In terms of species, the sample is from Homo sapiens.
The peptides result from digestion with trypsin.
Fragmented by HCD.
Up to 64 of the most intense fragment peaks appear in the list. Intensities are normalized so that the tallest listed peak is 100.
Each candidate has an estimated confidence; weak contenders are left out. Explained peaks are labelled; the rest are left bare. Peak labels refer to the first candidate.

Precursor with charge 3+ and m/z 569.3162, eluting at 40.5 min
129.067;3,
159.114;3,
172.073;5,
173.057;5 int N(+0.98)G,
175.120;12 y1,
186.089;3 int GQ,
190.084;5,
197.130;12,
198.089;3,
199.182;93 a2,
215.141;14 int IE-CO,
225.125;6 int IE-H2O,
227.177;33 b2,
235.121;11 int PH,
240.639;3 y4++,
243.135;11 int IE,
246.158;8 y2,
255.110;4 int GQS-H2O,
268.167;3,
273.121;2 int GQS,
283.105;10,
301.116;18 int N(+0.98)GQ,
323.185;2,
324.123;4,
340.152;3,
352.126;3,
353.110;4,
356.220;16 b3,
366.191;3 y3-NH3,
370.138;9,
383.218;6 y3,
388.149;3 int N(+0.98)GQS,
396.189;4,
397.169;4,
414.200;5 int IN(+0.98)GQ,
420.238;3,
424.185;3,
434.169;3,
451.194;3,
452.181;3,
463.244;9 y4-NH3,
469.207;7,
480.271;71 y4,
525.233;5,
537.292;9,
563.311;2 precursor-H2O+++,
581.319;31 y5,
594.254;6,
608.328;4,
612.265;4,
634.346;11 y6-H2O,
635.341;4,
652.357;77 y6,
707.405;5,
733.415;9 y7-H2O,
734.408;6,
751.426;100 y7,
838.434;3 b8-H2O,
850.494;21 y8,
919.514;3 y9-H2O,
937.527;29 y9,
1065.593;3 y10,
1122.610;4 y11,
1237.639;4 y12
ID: IIEIN(+0.98)GQSVVATPHAR
Certainty: confident, 99%
Other candidates: -
Formula: C74H124N22O24
Calculated monoisotopic mass: 1704.9159 Da
Error: +6.4 ppm
Explained intensity: 82%
Bond coverage: 14 of 15
From protein: Amyloid-beta A4 precursor protein-binding family A member 3 (APBA3, O96018)
Protein positions: 526-541